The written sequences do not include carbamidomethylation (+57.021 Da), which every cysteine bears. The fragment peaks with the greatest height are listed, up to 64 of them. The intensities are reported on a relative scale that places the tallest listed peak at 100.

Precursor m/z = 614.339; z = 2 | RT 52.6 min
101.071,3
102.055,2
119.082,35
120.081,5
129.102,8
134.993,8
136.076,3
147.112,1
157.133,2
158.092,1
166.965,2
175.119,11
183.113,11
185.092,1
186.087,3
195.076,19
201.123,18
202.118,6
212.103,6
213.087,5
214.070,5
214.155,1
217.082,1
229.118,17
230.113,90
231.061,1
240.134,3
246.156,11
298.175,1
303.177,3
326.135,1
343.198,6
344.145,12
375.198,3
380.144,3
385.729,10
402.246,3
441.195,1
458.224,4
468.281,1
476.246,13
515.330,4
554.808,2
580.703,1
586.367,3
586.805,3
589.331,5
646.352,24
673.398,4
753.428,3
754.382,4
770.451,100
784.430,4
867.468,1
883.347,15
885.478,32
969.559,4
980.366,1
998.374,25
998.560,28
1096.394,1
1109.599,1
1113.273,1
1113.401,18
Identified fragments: y1 +R 175.119 | y2 +Q 303.177 | y3 +V 402.246 | y4 +L 515.330 | y5 +A 586.367 | y6 +S 673.398 | y7 +P 770.451 | y7^2 385.729 | y8 +D 885.478 | y9 +I 998.560 | b2 +TQ 230.113 | b3 +I 343.198 | b4 +D 458.224 | y1-NH3 158.092 | y7-NH3 753.428 | y8-H2O 867.468 | y10-NH3 1109.599 | y10-H2O^2 554.808 | b2-H2O 212.103 | b2-NH3 213.087 | b4-NH3 441.195 | a2 202.118 | PS internal 185.092 | ID-CO internal 201.123 | ID internal 229.118 | PSALV internal 468.281 | Imm-Q 101.071
Leading candidate: TQIDPSALVQR - almost certain, 99%
Molecular formula: C52H90N16O18 | Calculated monoisotopic mass: 1226.6619 Da | Intensity explained: 58% | Cleavages seen: 9 of 10 | Source protein: Ribosome biogenesis protein SLX9 homolog (Slx9, P58468) | Location: 59-69 | Species: Mus musculus | Precursor neutral mass: 1226.663 Da | Order taken from the database: T1-Q2

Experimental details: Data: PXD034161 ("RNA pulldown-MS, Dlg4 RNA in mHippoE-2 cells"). Sample from Mus musculus. Recorded for this sample: strain: mHippoE-2; material: hippocampal cell line lysate; extract: RNA pulldown, streptavidin-agarose, biotin elution. Digestion enzyme: trypsin. Instrument = Q Exactive HF.